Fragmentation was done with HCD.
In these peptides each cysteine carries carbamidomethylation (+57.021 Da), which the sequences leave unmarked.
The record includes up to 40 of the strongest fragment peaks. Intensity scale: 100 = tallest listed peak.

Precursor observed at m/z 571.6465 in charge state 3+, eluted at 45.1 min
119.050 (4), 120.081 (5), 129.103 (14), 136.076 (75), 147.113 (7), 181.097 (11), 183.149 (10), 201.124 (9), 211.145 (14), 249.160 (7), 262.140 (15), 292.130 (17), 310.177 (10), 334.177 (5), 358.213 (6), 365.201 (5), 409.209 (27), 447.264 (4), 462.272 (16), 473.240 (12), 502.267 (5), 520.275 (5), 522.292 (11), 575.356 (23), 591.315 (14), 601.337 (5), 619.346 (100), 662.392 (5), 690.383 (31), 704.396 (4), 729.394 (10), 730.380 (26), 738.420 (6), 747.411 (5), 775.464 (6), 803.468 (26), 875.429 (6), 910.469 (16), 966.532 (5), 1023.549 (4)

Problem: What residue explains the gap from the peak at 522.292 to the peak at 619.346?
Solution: Observed 97.054, residue mass 97.053, matched to proline (P).

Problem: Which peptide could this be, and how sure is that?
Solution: (carb)-SAVIYLLYGAPLFDK (almost certain)

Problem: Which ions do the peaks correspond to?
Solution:
120.081	immonium F
129.103	y(1)-H2O
136.076	immonium Y
147.113	y(1)
183.149	int PL-CO
211.145	int PL
262.140	y(2)
292.130	int YGA
310.177	y(5)^2
334.177	int LYG
358.213	int PLF
365.201	y(7)-H2O^2
409.209	y(3)
447.264	int AVIY
473.240	int PLFD
522.292	y(4)
601.337	y(5)-H2O
619.346	y(5)
662.392	a(6)
690.383	b(6)
729.394	y(7)-H2O
730.380	y(7)-NH3
747.411	y(7)
803.468	b(7)
910.469	y(8)
966.532	b(8)
1023.549	b(9)

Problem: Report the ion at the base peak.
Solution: That's y(5) at m/z 619.346, in other words the last 5 residues (PLFDK), charge 1+.

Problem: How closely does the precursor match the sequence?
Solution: Referenced to the computed m/z of 571.6468, the error is -0.5 ppm.

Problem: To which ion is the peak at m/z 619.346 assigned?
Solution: The m/z 619.346 peak is y(5), meaning the last 5 residues (PLFDK), charge 1+.

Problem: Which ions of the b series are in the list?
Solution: b6, b7, b8 and b9.